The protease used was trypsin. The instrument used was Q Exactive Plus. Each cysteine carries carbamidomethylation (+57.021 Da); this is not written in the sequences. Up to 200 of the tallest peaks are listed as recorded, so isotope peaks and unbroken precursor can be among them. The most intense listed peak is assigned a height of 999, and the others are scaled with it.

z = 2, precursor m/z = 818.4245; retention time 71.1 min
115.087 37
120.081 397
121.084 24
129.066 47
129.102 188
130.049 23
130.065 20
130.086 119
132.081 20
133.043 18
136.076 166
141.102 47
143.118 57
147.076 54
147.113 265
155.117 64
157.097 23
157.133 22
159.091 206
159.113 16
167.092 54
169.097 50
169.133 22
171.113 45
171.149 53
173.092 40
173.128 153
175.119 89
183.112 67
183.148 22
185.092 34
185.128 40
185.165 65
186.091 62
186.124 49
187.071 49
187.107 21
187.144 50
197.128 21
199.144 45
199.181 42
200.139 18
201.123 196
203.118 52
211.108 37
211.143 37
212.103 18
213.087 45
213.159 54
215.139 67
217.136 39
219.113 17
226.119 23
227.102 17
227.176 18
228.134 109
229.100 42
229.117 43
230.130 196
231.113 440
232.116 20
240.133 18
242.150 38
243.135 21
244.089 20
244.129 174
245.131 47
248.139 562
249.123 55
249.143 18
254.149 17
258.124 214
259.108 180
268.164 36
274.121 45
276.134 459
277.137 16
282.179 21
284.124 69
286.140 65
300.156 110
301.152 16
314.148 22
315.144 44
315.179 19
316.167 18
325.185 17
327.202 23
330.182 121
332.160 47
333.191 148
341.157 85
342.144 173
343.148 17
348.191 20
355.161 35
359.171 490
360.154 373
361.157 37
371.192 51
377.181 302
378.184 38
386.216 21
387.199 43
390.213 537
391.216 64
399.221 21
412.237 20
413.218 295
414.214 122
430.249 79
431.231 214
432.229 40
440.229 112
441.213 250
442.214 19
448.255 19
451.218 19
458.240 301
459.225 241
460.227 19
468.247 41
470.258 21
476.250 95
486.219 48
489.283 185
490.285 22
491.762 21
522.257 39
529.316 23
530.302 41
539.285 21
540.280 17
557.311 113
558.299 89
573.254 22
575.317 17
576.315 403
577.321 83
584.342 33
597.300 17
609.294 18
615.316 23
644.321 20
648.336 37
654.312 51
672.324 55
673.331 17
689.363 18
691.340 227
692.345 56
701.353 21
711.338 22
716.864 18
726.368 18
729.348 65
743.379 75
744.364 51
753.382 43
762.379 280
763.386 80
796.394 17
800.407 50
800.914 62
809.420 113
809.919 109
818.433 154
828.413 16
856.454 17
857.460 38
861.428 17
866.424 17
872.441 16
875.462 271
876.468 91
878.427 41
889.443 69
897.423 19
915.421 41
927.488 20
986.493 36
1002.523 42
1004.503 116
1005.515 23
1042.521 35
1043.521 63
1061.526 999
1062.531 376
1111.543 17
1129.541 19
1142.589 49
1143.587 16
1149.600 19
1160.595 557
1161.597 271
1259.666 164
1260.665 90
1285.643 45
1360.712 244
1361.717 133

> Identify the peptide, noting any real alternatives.
QFTVVGELADSVGWK
P(correct): 99%

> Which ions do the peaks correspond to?
- y1, 147.113
- y2, 333.191
- y3, 390.213
- y4, 489.283
- y5, 576.315
- y6, 691.340
- y7, 762.379
- y8, 875.462
- y9, 1004.503
- y10, 1061.526
- y11, 1160.595
- y12, 1259.666
- y13, 1360.712
- b2, 276.134
- b3, 377.181
- b4, 476.250
- b5, 575.317
- y1-H2O, 129.102
- y1-NH3, 130.086
- y2-H2O, 315.179
- y2-NH3, 316.167
- y9-H2O, 986.493
- y10-H2O^2, 522.257
- y11-H2O, 1142.589
- b2-H2O, 258.124
- b2-NH3, 259.108
- b3-H2O, 359.171
- b3-NH3, 360.154
- b4-H2O, 458.240
- b4-NH3, 459.225
- b5-H2O, 557.311
- b6-NH3, 615.316
- b7-H2O, 743.379
- b8-H2O, 856.454
- b9-H2O, 927.488
- b10-H2O, 1042.521
- b13-H2O, 1285.643
- a2, 248.139
- a4, 448.255
- precursor-H2O^2, 809.420
- internal-VG, 157.097
- internal-LA-CO, 157.133
- internal-SV-CO, 159.113
- internal-SV-H2O, 169.097
- internal-VV-CO, 171.149
- internal-TV-CO, 173.128
- internal-TV-H2O, 183.112
- internal-LA, 185.128
- internal-GE, 187.071
- internal-SV, 187.107
- internal-VV, 199.144
- internal-TV, 201.123
- internal-EL-CO, 215.139
- internal-SVG-H2O, 226.119
- internal-FT-H2O, 231.113
- internal-EL, 243.135
- internal-SVG, 244.129
- internal-FT, 249.123
- internal-VGE, 286.140
- internal-GEL, 300.156
- internal-FTV-H2O, 330.182
- internal-FTV, 348.191
- internal-GELA, 371.192
- internal-VGEL, 399.221
- imm(F), 120.081
- imm(W), 159.091
- imm(F) iso1, 121.084
- internal-FT-H2O iso1, 232.116
- internal-SVG iso1, 245.131
- a2 iso1, 249.143
- b2 iso1, 277.137
- b3-NH3 iso1, 361.157
- b3 iso1, 378.184
- y3 iso1, 391.216
- b4-NH3 iso1, 460.227
- y4 iso1, 490.285
- y5 iso1, 577.321
- y6 iso1, 692.345
- y7 iso1, 763.386
- precursor-H2O^2 iso1, 809.919
- y8 iso1, 876.468
- y9 iso1, 1005.515
- y10 iso1, 1062.531
- y11-H2O iso1, 1143.587
- y11 iso1, 1161.597
- y12 iso1, 1260.665
- y13 iso1, 1361.717

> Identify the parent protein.
Uncharacterized protein (PHATRDRAFT_25375, B7FSS8), residues 134 to 148.

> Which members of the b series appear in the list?
b2, b3, b4 and b5.